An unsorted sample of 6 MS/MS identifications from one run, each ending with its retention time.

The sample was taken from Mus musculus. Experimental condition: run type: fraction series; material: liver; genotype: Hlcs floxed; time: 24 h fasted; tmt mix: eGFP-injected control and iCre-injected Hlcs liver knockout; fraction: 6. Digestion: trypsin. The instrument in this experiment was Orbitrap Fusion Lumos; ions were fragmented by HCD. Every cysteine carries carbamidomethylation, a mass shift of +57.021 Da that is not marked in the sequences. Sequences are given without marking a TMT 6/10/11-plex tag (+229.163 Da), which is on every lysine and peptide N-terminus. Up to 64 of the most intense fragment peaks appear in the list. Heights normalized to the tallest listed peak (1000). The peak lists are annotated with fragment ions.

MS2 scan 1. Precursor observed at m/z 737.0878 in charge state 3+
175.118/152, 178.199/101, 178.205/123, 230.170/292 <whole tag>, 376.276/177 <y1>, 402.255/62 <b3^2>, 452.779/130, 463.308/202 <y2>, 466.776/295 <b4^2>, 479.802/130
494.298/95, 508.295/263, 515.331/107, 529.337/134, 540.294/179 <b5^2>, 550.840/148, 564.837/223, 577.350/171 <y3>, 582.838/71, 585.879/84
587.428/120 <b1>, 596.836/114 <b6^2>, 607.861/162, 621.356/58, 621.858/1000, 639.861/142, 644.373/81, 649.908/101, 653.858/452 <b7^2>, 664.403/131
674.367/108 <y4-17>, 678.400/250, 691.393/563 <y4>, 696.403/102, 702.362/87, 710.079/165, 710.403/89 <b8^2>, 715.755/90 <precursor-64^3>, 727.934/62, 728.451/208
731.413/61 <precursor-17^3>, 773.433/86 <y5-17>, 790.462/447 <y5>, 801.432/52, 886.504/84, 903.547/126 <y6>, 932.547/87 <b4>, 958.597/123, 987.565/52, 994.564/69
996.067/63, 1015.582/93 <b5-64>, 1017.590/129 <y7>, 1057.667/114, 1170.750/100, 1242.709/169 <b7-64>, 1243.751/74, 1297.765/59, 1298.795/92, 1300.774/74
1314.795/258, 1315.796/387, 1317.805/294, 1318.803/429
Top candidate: KSEEM[+15.9949]LNIVNNSK
Assignment confidence: 99%
Probably co-isolated: KIEEVIQR, 2+, precursor 736.96. Ions: y1 175.118, y4 515.331, y5 644.373, y7 886.504, b4 958.597, b5 1057.667, b6 1170.750
Retention time: 44.2 min

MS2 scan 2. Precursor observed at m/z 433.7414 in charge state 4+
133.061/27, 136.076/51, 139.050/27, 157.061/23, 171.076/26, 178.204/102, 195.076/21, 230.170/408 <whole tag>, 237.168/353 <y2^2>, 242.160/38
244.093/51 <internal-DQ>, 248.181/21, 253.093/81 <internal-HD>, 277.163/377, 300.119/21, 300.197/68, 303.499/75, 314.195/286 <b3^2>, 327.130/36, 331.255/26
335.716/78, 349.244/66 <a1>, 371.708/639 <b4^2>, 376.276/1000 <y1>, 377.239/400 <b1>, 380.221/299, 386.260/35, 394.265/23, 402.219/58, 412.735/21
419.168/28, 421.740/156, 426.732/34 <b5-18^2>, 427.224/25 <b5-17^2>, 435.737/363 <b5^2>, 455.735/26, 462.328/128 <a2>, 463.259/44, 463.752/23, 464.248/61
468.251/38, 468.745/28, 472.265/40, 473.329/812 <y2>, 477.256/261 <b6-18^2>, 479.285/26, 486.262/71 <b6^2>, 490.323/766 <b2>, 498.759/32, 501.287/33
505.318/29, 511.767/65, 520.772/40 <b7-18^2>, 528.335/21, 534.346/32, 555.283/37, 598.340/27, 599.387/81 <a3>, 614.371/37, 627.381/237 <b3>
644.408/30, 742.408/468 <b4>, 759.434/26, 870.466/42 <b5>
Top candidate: FIHDQTSSNPK
Assignment confidence: 99%
Retention time: 36.0 min

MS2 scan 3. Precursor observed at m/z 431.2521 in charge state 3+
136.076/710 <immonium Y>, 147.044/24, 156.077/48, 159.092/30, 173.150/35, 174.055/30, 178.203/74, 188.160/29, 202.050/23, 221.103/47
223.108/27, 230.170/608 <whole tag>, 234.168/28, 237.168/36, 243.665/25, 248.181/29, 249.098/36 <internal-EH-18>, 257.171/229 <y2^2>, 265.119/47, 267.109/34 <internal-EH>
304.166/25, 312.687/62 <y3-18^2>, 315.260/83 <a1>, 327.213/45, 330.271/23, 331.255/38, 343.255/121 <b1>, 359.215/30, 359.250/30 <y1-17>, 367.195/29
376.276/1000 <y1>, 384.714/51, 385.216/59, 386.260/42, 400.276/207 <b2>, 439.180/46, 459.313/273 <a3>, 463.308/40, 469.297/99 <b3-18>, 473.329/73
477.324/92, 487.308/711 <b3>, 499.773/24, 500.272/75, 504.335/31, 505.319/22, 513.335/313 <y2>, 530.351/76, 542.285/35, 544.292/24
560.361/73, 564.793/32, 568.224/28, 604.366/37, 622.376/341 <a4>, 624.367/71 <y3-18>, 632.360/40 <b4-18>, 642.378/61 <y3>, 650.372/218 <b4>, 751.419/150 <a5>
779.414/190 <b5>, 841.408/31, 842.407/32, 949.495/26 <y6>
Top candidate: LGSYEHK
Assignment confidence: 99%
Retention time: 34.9 min

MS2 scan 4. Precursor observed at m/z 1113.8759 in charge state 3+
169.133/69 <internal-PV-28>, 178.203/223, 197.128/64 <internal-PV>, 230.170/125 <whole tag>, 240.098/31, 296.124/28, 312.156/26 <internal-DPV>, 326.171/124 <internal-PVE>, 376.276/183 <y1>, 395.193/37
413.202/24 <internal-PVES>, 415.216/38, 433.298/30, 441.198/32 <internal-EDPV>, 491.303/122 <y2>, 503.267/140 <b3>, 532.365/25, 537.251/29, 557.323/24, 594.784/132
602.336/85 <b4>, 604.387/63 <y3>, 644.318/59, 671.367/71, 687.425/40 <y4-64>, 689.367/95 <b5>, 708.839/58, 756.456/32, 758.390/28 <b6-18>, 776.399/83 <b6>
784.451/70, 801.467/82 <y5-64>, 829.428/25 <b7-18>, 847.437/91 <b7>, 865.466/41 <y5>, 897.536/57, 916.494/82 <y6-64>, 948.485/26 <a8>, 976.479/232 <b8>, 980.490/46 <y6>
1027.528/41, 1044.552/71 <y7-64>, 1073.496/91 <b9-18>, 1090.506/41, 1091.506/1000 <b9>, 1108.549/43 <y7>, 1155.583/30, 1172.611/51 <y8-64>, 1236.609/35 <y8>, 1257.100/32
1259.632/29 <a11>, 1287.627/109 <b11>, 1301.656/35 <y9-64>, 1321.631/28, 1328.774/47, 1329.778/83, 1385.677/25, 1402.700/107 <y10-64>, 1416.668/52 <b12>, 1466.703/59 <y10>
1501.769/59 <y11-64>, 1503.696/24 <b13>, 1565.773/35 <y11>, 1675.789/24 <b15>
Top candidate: GTDVSSAEDPVESTAVVTEQQDNM[+15.9949]IDK
Assignment confidence: 99%
Retention time: 55.9 min

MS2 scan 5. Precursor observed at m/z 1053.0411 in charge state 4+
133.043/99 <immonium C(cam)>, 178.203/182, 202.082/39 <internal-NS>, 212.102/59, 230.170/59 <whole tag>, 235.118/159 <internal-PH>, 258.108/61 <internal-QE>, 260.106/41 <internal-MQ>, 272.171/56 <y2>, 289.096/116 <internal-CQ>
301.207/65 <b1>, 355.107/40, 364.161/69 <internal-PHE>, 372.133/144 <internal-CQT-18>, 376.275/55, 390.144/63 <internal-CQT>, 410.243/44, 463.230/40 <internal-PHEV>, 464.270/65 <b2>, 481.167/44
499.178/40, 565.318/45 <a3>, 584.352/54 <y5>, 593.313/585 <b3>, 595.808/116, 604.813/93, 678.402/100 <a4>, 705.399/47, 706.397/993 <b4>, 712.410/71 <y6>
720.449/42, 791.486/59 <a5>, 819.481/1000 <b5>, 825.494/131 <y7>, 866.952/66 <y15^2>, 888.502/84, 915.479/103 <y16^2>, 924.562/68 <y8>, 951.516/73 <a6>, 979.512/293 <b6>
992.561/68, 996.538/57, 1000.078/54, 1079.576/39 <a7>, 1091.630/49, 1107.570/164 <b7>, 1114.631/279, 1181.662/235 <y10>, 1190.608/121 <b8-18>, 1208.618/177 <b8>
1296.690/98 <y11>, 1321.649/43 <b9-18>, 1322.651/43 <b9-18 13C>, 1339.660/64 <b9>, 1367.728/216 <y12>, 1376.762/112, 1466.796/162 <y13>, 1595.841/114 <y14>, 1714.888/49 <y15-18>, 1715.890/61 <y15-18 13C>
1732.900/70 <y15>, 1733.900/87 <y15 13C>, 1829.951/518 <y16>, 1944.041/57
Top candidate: AYEIICQTMQENSGLVVTLPHEVADEQVLQQALRP
Assignment confidence: 99%
Retention time: 77.2 min

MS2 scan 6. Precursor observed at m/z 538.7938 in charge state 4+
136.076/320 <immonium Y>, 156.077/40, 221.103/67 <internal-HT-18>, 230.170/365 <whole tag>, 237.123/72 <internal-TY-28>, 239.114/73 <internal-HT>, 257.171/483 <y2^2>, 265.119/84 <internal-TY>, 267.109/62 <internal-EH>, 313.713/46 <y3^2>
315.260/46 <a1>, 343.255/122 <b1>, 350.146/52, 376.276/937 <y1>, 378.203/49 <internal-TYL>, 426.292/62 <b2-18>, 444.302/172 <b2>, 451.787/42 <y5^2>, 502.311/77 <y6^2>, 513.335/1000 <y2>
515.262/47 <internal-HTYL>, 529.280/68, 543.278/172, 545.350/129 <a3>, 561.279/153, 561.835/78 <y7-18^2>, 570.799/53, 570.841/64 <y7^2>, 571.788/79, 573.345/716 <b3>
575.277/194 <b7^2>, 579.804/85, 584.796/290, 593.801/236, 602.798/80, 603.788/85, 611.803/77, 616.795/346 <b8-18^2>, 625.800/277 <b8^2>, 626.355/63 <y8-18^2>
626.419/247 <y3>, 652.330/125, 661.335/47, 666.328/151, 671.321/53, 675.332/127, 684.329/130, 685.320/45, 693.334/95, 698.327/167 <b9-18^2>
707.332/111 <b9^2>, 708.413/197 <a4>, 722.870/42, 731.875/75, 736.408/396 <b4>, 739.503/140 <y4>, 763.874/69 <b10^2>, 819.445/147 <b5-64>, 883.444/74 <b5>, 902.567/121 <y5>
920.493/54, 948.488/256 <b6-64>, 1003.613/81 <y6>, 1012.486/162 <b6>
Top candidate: LTEYM[+15.9949]EHTYLIHK
Assignment confidence: 99%
Retention time: 53.1 min